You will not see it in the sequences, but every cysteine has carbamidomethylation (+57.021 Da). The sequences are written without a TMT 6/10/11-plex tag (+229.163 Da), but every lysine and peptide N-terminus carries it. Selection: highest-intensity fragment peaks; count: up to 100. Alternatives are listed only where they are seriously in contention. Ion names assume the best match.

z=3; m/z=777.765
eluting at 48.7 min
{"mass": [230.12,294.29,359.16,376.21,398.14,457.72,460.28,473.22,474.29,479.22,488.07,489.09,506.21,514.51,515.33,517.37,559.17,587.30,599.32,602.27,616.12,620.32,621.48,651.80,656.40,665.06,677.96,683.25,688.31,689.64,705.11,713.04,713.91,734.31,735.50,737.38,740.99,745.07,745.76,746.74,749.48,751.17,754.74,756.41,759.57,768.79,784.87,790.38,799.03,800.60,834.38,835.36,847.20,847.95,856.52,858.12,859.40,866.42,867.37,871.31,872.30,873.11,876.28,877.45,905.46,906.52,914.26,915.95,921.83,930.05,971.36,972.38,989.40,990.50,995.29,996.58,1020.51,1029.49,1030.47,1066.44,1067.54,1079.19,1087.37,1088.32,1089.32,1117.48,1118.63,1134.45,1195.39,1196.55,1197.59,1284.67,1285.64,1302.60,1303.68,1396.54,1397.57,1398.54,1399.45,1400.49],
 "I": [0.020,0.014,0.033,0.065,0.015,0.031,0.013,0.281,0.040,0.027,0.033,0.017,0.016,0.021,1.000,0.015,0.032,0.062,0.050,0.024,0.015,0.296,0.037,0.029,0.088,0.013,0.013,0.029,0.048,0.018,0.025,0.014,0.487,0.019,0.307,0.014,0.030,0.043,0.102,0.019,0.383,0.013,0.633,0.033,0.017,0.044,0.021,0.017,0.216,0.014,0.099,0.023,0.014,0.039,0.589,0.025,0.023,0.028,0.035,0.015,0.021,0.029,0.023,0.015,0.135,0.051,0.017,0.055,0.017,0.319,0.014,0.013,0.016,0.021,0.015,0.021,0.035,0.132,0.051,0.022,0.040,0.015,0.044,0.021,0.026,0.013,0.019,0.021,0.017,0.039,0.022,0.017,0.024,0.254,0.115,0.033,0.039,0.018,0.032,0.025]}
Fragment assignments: b5^2 at 515.33; b12^2 at 856.52; b9^2 at 713.91; b10^2 at 749.48; b13^2 at 930.05; y4 at 735.50; y3 at 620.32; y2 at 473.22; y10 at 1302.60; b11^2 at 799.03; y6 at 905.46; b5 at 1029.49; y10 isotope at 1303.68; y5 at 834.38; a2 or b8^2 at 656.40; y1 at 376.21; b1 at 587.30; y6 isotope at 906.52; b5 isotope at 1030.47; b7^2 at 599.32; y2 isotope at 474.29; y3 isotope at 621.48; y7 at 1020.51; b4^2 at 457.72; y10^2 at 651.80; y14^2 at 873.11; y3-18 at 602.27; y10-17 at 1285.64; y5 isotope at 835.36; y8 at 1134.45
Candidate sequences:
* KPTEDPANDAVDFPK | secure
Modifications: only the fixed ones | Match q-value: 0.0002 | Neutral mass: 2330.273 Da | Stretches of unproven order: P2-E4, P6-A7

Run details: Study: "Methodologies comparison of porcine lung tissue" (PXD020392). This one is from Sus scrofa domesticus. Conditions of this sample: material: lung tissue; tmt mix: control and hydrogen sulfide inhalation lung samples; fraction: fraction 4. enzyme=trypsin. Instrument: Orbitrap Fusion Lumos (fragmentation by CID). Fragments were measured at unit resolution, so match them within 0.5 m/z.